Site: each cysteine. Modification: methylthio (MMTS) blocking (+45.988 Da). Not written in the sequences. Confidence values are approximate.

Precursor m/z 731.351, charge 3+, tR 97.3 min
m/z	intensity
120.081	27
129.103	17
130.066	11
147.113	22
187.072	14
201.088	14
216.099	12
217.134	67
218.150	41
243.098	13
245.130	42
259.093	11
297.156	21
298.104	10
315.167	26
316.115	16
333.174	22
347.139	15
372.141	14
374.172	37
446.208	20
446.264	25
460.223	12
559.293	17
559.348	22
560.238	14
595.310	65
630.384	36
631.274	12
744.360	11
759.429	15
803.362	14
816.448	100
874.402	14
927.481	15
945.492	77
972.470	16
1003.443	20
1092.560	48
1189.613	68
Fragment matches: imm(F) = 120.08 | y1-H2O+ = 129.10 | y1+ = 147.11 | DA internal = 187.07 | AE internal = 201.09 | SQ internal = 216.10 | PF-CO internal = 217.13 | y2+ = 218.15 | PF internal = 245.13 | b3-H2O+ = 297.16 | EDA-H2O internal = 298.10 | b3+ = 315.17 | EDA internal = 316.12 | y3+ = 333.17 | SQM internal = 347.14 | EPF internal = 374.17 | b4+ = 446.21 | y4+ = 446.26 | SQMI internal = 460.22 | b5+ = 559.29 | y5+ = 559.35 | PFEGE internal = 560.24 | y11++ = 595.31 | y6+ = 630.38 | PFEGEA internal = 631.27 | y7+ = 759.43 | b7+ = 803.36 | y8+ = 816.45 | b8+ = 874.40 | y9-H2O+ = 927.48 | y9+ = 945.49 | b9+ = 1003.44 | y10+ = 1092.56 | y11+ = 1189.61
Top hit: VSQMIEDAEPFEGEALLDAK
How sure: 0.99
Formula: C95H150N22O35S
Theoretical neutral mass: 2191.0355 Da
Intensity explained: 93%

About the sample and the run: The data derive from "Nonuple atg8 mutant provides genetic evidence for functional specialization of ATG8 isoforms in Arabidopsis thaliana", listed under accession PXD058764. The analysed material came from Arabidopsis thaliana. Sample details: strain: Col-0; material: seedlings, 7-day-old; extract: streptavidin pull-down of biotinylated proteins, on-bead trypsin digest. Digest: trypsin. Note that the data were acquired on Orbitrap Exploris 480 with HCD fragmentation.